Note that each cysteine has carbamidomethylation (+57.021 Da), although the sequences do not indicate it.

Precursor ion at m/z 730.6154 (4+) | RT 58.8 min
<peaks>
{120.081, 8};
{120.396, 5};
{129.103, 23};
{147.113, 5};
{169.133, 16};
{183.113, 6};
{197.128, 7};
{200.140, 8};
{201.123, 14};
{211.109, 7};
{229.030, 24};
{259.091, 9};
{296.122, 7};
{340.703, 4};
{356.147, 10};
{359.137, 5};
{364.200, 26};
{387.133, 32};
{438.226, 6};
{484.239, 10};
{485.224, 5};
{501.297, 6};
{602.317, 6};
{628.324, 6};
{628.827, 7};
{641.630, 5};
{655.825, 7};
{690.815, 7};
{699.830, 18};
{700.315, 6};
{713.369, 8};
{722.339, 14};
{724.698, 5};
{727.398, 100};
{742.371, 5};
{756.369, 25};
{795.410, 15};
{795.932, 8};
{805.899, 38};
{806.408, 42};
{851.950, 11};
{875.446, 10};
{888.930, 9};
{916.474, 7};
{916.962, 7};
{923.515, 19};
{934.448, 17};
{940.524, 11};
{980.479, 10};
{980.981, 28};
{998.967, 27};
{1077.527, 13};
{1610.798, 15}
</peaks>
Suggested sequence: AKDTSSEEVNLSHIVPCEPVPEEKPK
Confidence: highly likely, 90%
Also possible: -
Calculated monoisotopic mass: 2918.4332 Da | Bonds covered: 10 of 25 | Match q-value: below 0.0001 | Observed mass: 2918.432 Da
Peaks accounted for: y1-H2O at 129.10 | y1 at 147.11 | internal-VP-CO at 169.13 | b2-NH3 at 183.11 | internal-VP at 197.13 | b2 at 200.14 | internal-LS at 201.12 | internal-EE at 259.09 | internal-PEE at 356.15 | y6++ at 364.20 | internal-PCE at 387.13 | internal-PEEK at 484.24 | y4 at 501.30 | b13-H2O++ at 690.82 | b13++ at 699.83 | y6 at 727.40 | b14++ at 756.37 | b15++ at 805.90 | y21+++ at 806.41 | y8 at 923.52 | b17++ at 934.45 | b18++ at 998.97 | b15 at 1610.80

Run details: Material from Homo sapiens was analysed. Proteolytic enzyme: trypsin. MS2 spectra: HCD, acquired on Orbitrap Eclipse.